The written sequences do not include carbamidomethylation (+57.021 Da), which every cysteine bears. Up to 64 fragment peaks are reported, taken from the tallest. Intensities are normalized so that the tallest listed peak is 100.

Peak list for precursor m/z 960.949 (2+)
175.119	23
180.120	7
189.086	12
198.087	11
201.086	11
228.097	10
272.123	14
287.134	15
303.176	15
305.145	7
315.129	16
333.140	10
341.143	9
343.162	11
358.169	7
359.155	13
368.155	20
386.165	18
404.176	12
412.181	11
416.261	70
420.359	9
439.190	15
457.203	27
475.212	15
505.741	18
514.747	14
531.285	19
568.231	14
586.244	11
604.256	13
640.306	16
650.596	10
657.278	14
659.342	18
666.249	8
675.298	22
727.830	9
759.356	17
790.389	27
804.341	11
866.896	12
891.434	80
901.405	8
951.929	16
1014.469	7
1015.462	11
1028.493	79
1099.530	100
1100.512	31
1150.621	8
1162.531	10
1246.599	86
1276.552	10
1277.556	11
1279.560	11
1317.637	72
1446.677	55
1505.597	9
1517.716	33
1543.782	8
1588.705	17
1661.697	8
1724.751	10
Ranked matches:
- TSGSAAEAFAHTMQDLQR [99%]
Chemical formula: C79H125N25O29S; Monoisotopic mass: 1919.8796 Da; Explained intensity: 73%; Cleavages seen: 15 of 17; Protein: Retinol-binding protein 3 (RBP3, P10745); Residues: 847-864; Species: Homo sapiens
Peak labels: y9 = 1099.530; y10 = 1246.599; y7 = 891.434; y8 = 1028.493; y11 = 1317.637; y3 = 416.261; y12 = 1446.677; y13 = 1517.716; b6-H2O = 457.203; y6 = 790.389; y1 = 175.119; b8 = 675.298; y4 = 531.285; y5 = 659.342; b5-H2O = 386.165; y13++ = 759.356; precursor-H2O++ = 951.929; b4-H2O = 315.129; y2 = 303.176; b6 = 475.212; internal-GSAA = 287.134; b8-H2O = 657.278; internal-AAE = 272.123; b7 = 604.256; internal-SAAE = 359.155; y16++ = 866.896; b2 = 189.086; b5 = 404.176; internal-AE = 201.086; b7-H2O = 586.244; internal-AAEA = 343.162; b3-H2O = 228.097; b4 = 333.140; a4 = 305.145

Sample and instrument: Sampled organism(s): Homo sapiens. Acquired with HCD fragmentation.